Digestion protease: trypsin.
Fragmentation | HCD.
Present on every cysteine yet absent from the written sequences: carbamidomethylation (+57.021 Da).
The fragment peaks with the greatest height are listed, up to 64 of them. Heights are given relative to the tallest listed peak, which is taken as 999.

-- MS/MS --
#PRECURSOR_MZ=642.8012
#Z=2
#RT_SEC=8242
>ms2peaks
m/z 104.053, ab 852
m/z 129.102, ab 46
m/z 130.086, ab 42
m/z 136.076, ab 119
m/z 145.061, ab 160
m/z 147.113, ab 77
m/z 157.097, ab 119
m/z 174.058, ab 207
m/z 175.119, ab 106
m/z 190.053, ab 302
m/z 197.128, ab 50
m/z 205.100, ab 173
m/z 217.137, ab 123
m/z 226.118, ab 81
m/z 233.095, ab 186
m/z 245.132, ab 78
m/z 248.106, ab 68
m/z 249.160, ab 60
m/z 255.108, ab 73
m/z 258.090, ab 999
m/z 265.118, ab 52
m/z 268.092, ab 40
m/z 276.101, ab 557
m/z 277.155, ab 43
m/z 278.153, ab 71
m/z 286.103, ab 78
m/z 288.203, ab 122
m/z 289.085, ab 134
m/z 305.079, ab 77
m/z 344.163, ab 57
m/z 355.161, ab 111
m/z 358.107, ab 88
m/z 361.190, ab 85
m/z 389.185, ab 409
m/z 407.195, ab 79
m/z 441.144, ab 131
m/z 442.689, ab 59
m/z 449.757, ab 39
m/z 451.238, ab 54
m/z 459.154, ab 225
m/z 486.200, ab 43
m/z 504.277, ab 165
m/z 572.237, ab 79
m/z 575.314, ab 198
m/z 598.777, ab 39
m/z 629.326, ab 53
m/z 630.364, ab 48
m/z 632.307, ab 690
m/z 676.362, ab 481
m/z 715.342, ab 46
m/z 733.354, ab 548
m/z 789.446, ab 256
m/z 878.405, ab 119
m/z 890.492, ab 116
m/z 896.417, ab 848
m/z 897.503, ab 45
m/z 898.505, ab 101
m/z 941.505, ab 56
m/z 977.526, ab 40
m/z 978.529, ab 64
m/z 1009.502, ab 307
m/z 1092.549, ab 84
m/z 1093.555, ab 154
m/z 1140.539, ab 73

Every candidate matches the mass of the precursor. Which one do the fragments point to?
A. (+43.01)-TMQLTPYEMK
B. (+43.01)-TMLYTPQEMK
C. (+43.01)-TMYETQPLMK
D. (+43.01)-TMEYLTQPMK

Option: B; peptide: (+43.01)-TMLYTPQEMK.

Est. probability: 99%
Ions assigned: imm. M 104.053, y1-H2O 129.102, y1-NH3 130.086, imm. Y 136.076, b1 145.061, y1 147.113, int. ML-CO 217.137, int. PQ 226.118, int. ML 245.132, a2 248.106, int. LY-CO 249.160, b2-H2O 258.090, int. YT 265.118, b2 276.101, int. LY 277.155, y2 278.153, int. PQE 355.161, a3 361.190, b3 389.185, y3 407.195, int. PQEM 486.200, y5 632.307, y6-H2O 715.342, y6 733.354, b7 878.405, y7 896.417, y8 1009.502, y9 1140.539